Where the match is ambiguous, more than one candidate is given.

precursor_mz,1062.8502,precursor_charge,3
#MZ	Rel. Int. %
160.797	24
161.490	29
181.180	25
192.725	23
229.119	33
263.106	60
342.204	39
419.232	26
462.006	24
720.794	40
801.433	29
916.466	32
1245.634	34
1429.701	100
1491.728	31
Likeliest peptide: EVLVEDMVSQEEAQGLPSSELDAVENQLK
Match probability: 60%
Fragment annotation: b2 at 229.119, b3 at 342.204, y7 at 801.433, y8 at 916.466, y11 at 1245.634, y13 at 1429.701

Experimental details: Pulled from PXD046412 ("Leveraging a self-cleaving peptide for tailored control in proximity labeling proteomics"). Derived from Homo sapiens. Recorded for this sample: material: cells; extract: streptavidin pull-down of biotinylated proteins. Enzyme: trypsin. Instrument | Q Exactive HF. Charge deconvolution was applied to those fragments whose charge was readable.